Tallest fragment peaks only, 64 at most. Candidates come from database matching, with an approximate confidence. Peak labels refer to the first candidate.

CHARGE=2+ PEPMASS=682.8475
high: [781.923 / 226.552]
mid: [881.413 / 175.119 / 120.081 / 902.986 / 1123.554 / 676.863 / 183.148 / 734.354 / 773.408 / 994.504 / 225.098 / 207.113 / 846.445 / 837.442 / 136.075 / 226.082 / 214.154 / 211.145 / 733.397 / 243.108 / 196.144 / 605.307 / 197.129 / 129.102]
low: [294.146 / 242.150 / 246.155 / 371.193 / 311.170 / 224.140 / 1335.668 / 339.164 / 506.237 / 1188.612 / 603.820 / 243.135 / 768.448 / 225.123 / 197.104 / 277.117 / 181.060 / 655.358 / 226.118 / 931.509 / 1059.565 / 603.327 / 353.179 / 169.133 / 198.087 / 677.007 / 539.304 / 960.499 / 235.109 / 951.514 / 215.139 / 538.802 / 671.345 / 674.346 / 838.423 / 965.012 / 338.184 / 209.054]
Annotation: 175.119 is y_1 +R | 246.155 is y_2 +A | 506.237 is y_4 +ME | 605.307 is y_5 +V | 734.354 is y_6 +E | 881.413 is y_7 +F | 994.504 is y_8 +I | 1123.554 is y_9 +E | 242.150 is b_2 +QL | 371.193 is b_3 +E | 224.140 is b_2-H2O | 225.123 is b_2-NH3 | 353.179 is b_3-H2O | 214.154 is a_2 | 674.346 is parent-NH3²⁺ | 120.081 is Imm-F
Putative peptide: QLEIFEVMEAR
ID confidence: near certain
Error: -0.1 ppm; Explained intensity: 25%; Bond coverage: 8 of 10; Protein match: FadR family transcriptional regulator (CBS1_08780, A0ABX5QTH1); Protein positions: 97-107

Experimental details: The sample material stems from Fervidobacterium changbaicum. Sample details: strain: CBS-1; genome: CP026721. Digestion of the proteins employed trypsin. Spectrometer: Orbitrap Exploris 480.